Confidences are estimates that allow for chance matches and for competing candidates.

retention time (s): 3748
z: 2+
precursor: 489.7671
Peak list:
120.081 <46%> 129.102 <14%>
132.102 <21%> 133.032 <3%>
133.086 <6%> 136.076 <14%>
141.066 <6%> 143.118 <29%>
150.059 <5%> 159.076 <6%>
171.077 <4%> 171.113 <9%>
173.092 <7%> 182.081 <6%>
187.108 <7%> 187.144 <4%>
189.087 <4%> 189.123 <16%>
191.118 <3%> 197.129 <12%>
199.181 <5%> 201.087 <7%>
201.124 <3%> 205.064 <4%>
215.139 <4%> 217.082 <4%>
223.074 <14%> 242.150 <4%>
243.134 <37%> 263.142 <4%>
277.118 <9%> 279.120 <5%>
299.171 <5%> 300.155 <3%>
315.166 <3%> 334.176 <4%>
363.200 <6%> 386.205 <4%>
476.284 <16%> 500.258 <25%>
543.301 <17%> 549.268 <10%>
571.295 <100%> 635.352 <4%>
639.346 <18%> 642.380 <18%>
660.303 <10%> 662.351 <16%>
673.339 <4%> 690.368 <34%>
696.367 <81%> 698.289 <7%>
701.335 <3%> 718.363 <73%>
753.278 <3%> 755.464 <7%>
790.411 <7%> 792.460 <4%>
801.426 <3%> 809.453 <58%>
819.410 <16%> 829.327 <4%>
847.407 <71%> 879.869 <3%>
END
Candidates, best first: {"GEKAYIQGL": "90%"}
PTMs: none
Formula: C44H71N11O14
Calculated mass: 977.5182 Da
Explained intensity: 11%
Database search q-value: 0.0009
Source protein: All-trans-retinol 13,14-reductase (RETSAT, Q6NUM9)
Organism: Homo sapiens
Residues whose order the peaks leave open: G1-E2
Fragment assignments: 132.102: y1, 136.076: Imm-Y, 159.076: a2, 189.123: y2, 299.171: y3-18, 300.155: y3-17, 315.166: b3, 386.205: b4, 549.268: b5, 662.351: b6, 790.411: b7, 792.460: y7
Probably mixed in: AVIGYLSTR (2+), giving 171.113: b2, 363.200: y3, 476.284: y4, 639.346: y5, 696.367: y6, 809.453: y7

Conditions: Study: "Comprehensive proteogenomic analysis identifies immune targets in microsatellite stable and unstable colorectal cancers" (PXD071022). Source organism: Homo sapiens. Recorded for this sample: material: primary tumor tissue (colon); clinical group: colorectal adenocarcinoma; extract: HLA class I peptides (W6/32 immunoprecipitation). The analysis was done without digesting the sample with a protease. Instrument of acquisition: Orbitrap Ascend.